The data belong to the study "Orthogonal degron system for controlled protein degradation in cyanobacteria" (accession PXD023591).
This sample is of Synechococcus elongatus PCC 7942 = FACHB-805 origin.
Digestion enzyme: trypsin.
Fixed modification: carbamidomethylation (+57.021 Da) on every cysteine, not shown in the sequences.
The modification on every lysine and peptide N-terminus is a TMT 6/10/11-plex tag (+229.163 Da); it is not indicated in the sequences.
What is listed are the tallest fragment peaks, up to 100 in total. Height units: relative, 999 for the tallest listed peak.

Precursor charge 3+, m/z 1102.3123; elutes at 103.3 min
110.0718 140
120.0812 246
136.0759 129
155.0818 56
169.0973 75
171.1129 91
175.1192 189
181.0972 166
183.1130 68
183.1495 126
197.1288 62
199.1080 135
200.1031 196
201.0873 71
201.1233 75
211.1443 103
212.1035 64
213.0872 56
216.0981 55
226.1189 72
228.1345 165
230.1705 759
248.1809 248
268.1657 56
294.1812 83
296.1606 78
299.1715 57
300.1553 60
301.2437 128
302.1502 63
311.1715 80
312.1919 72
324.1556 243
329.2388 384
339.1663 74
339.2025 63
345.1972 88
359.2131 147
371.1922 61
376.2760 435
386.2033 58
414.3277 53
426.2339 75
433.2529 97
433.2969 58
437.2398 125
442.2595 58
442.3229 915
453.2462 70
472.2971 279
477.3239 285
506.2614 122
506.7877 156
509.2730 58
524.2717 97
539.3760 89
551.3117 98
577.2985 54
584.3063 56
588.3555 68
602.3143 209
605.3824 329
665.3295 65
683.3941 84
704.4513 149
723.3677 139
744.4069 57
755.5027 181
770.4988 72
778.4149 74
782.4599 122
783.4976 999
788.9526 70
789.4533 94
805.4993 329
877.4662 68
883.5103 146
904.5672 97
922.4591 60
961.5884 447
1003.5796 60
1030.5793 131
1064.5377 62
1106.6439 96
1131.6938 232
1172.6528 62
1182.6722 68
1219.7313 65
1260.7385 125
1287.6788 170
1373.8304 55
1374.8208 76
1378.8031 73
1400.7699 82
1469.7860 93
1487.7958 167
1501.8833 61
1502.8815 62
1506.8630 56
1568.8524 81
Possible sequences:
#1 VLPPFPPELSAQAQVQLEGLGVTVQTK	90%
Elemental formula: C146[13C]8H252N34[15N]2O43 | Precursor error: +9.2 ppm | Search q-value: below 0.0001 | Order not shown by the fragments: P4-F5, P6-E8, S10-V15, G19-L20
Fragment annotation: 783.4976 b5; 442.3229 b2; 230.1705 tag ion; 961.5884 y7; 376.2760 y1; 329.2388 b1; 605.3824 y3; 805.4993 y5; 477.3239 y2; 472.2971 y7-H2O(2+); 120.0812 Imm-F; 324.1556 PPE internal; 1131.6938 y9; 200.1031 AQ internal; 755.5027 a5; 228.1345 QV internal; 704.4513 y4; 301.2437 a1; 183.1495 LP-CO internal; 437.2398 PPEL internal; 1260.7385 y10; 211.1443 LP internal; 524.2717 PPELS internal; 904.5672 y6; 1106.6439 b8; 171.1129 GL internal; 539.3760 b3; 201.1233 LS internal; 183.1130 LS-H2O internal; 588.3555 y3-NH3; 665.3295 PPFPPE internal; 1219.7313 b9; 1502.8815 y12 13C; 1501.8833 y12; 371.1922 QLE internal; 300.1553 LEG internal; 299.1715 AQV internal; 1373.8304 y11; 414.3277 a2